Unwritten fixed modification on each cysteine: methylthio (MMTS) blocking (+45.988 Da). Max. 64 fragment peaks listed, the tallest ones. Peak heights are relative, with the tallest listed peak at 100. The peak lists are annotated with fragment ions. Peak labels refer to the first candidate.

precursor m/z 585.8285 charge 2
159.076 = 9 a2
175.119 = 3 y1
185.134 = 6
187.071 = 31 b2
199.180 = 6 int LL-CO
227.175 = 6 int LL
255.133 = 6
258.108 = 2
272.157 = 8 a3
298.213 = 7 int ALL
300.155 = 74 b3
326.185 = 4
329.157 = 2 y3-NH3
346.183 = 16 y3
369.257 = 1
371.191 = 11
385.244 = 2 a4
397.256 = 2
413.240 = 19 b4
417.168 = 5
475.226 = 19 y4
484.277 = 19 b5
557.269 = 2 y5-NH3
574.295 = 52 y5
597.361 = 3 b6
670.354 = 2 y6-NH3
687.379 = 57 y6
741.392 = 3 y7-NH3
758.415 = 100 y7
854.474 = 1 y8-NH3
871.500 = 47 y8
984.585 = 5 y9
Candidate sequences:
1) DALLAIVEGNR (prob. 99%)
Mods: none; Calculated mass: 1169.6404 Da; Precursor mass error: +1.7 ppm; Cleavages seen: 8 of 10; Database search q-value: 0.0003; Protein's organism: Heligmosomoides polygyrus; Observed mass: 1169.642 Da; Order not fixed by the main ion series: D1-A2, G9-N10

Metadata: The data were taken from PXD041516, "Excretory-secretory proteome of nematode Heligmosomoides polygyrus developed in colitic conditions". The sample under study is from Heligmosomoides polygyrus bakeri. Recorded for this sample: material: excretory-secretory products; time: L4 stage (6 days post infection). Protein cleavage by trypsin. Which instrument? LTQ Orbitrap Elite.